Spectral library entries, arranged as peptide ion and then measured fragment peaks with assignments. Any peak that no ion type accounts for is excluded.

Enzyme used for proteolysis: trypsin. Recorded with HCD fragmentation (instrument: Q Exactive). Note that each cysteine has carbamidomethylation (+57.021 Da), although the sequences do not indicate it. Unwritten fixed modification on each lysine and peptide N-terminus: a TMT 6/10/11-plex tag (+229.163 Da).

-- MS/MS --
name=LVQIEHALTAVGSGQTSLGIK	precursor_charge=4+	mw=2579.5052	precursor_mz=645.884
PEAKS
230.169 ... 46 (whole tag)
286.174 ... 4 (internal ALT)
343.251 ... 6 (b1)
376.273 ... 100 (y1)
442.320 ... 5 (b2)
475.284 ... 17 (b6(2+))
489.357 ... 35 (y2)
510.802 ... 16 (b7(2+))
546.378 ... 31 (y3)
570.378 ... 8 (b3)
608.863 ... 12 (b9-H2O(2+))
653.386 ... 5 (b10(2+))
683.461 ... 5 (b4)
812.504 ... 34 (b5)
Conf.: 99%

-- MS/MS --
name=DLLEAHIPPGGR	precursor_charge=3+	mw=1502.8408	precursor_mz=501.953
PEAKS
158.092 ... 10 (y1-NH3)
175.119 ... 18 (y1)
193.611 ... 3 (y4(2+))
212.103 ... 6 (internal PGG)
230.170 ... 69 (whole tag)
272.134 ... 5 (y3-NH3)
289.161 ... 6 (y3)
309.155 ... 2 (internal PPGG)
345.196 ... 35 (b1)
369.187 ... 15 (y4-NH3)
386.214 ... 30 (y4)
430.286 ... 12 (a2)
458.281 ... 39 (b2)
466.241 ... 18 (y5-NH3)
483.267 ... 69 (y5)
543.369 ... 4 (a3)
571.365 ... 29 (b3)
596.351 ... 8 (y6)
672.411 ... 13 (a4)
700.407 ... 100 (b4)
743.449 ... 7 (a5)
771.444 ... 55 (b5)
Conf.: 99%

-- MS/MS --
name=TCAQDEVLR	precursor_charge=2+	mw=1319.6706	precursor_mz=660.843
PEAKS
133.043 ... 2 (imm. C(cam))
158.092 ... 12 (y1-NH3)
175.119 ... 55 (y1)
200.103 ... 2 (internal AQ)
227.066 ... 2 (internal DE-H2O)
230.170 ... 100 (whole tag)
244.092 ... 9 (internal QD)
245.077 ... 8 (internal DE)
271.176 ... 13 (y2-NH3)
288.203 ... 5 (y2)
303.222 ... 15 (a1)
331.217 ... 22 (b1)
360.133 ... 2 (internal CAQ)
387.271 ... 13 (y3)
463.253 ... 8 (a2)
491.248 ... 18 (b2)
516.314 ... 39 (y4)
534.290 ... 8 (a3)
562.285 ... 13 (b3)
614.315 ... 2 (y5-NH3)
690.344 ... 11 (b4)
805.371 ... 49 (b5)
830.436 ... 3 (y7)
906.419 ... 9 (a6)
934.413 ... 38 (b6)
990.471 ... 4 (y8)
1005.487 ... 3 (a7)
1033.481 ... 9 (b7)
Conf.: 99%